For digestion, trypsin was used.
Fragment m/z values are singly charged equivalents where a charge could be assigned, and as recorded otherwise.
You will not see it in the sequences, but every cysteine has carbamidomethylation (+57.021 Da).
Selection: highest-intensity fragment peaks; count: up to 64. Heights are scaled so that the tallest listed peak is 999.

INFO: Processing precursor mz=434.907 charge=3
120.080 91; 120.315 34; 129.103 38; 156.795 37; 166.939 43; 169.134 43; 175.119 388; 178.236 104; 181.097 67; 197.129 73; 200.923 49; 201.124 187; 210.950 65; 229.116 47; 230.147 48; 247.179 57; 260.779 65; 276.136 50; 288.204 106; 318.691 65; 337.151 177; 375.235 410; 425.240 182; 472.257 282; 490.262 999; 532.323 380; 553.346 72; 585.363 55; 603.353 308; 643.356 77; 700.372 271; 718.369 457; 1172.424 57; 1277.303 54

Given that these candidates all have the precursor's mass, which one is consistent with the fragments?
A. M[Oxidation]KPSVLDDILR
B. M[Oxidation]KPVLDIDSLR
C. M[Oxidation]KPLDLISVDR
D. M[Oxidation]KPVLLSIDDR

Option B, M[Oxidation]KPVLDIDSLR. Matching b and y ions: 3 for A, 9 for B, 2 for C and 4 for D.

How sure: 0.99
Fragment ions: 169.134 [int PV-28], 175.119 [y1], 197.129 [int PV], 201.124 [int SL], 229.116 [int LD], 276.136 [b2], 288.204 [y2], 375.235 [y3], 425.240 [int PVLD], 472.257 [b4], 490.262 [y4], 603.353 [y5], 700.372 [b6], 718.369 [y6]